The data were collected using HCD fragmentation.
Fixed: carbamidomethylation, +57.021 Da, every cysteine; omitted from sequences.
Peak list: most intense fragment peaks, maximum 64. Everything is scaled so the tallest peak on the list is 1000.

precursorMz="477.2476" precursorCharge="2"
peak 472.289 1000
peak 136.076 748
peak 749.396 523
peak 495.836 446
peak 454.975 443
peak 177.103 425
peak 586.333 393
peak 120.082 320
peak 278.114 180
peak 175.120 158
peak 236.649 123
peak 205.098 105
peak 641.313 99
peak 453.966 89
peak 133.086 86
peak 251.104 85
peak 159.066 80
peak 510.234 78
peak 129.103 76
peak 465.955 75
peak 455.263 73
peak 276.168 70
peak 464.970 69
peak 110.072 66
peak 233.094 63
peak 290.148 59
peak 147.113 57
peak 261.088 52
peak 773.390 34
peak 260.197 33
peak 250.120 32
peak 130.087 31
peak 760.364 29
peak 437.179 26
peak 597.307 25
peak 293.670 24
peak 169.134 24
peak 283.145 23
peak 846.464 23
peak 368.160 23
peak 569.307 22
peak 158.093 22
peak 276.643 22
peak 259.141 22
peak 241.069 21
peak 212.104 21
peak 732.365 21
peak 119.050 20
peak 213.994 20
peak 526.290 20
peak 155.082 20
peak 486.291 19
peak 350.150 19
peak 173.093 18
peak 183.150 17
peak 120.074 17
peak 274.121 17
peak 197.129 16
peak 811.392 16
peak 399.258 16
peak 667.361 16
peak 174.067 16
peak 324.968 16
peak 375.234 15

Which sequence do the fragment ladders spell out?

The precursor at m/z 477.2476, charge 2+, has a neutral mass of 952.481 Da.

y series, C-terminal end first, starting from the mass of water plus a proton (19.018):
y1 175.120: +156.102 = R
y2 276.168: +101.048 = T
y3 375.234: +99.066 = V
y4 472.289: +97.055 = P
y5 586.333: +114.044 = N
y6 749.396: +163.063 = Y
Step from the final y ion to the whole peptide (MH+): 204.09 = maybe F + G; order not shown

From the N-terminus, the b series, with one proton (1.007) as its origin:
b2 205.098: +204.091 = maybe F + G; order not shown
b3 368.160: +163.062 = Y

The steps fix [gap 204.091]YNPVTR, where a mass stands for residues that they leave open.

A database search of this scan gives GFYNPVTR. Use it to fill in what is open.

Gap 204.091 -> GF (204.090)
The peptide's calculated mass is 952.477 Da.

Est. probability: 99%
Peak labels:
120.082 imm. F
136.076 imm. Y
158.093 y1-NH3
169.134 int(PV-CO)
175.120 y1
177.103 a2
197.129 int(PV)
205.098 b2
212.104 int(NP)
236.649 y4^2
250.120 int(YN-CO)
259.141 y2-NH3
276.168 y2
278.114 int(YN)
293.670 y5^2
350.150 b3-H2O
368.160 b3
375.234 y3
455.263 y4-NH3
472.289 y4
569.307 y5-NH3
586.333 y5
732.365 y6-NH3
749.396 y6